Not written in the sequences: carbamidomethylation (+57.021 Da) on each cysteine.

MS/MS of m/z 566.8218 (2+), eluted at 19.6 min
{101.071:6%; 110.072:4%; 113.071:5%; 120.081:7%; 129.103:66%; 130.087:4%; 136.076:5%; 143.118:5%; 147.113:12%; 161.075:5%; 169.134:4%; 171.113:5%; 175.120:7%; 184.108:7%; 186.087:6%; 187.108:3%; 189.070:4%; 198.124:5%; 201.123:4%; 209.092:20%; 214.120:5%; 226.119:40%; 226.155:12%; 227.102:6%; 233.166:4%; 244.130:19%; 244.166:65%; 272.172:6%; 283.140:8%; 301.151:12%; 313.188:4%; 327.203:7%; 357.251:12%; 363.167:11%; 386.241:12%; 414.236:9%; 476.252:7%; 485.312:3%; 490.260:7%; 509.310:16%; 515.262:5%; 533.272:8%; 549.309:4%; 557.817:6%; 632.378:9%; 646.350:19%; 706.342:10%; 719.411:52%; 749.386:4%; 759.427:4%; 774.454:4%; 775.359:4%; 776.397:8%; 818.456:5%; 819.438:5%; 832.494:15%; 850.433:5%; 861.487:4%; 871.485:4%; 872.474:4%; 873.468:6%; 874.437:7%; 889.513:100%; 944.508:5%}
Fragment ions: 889.513 (y8), 129.103 (y1-H2O), 244.166 (y2), 719.411 (y6), 226.119 (b2-H2O), 244.130 (b2), 509.310 (y9++), 832.494 (y7), 386.241 (a4), 147.113 (y1), 301.151 (b3), 226.155 (y2-H2O), 357.251 (y3), 363.167 (int. SFQ), 414.236 (b4), 632.378 (y5), 283.140 (b3-H2O), 776.397 (b7), 476.252 (int. ISFQ), 120.081 (immonium F), 557.817 (precursor-H2O++), 227.102 (b2-NH3), 101.071 (immonium Q), 171.113 (int. GI), 143.118 (int. GI-CO), 201.123 (int. IS), 130.087 (y1-NH3), 485.312 (y4)
Candidate: DKGISFQLPK (0.99)
Precursor error: +0.2 ppm
Intensity explained: 71%
Bonds covered: 9 of 9
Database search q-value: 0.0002
Source protein: Acyl protein synthase/acyl-CoA reductase RfbN (VC_0251, Q9KV99)
Position in protein: 219-228
Order not shown by the fragments: none

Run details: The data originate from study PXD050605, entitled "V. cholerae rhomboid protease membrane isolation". In terms of species, the sample is from Vibrio cholerae O1 biovar El Tor str. N16961. Sample conditions: strain: N16961; material: membrane fraction; fraction: gel band 10. enzyme=trypsin. MS instrument: Orbitrap Fusion Lumos.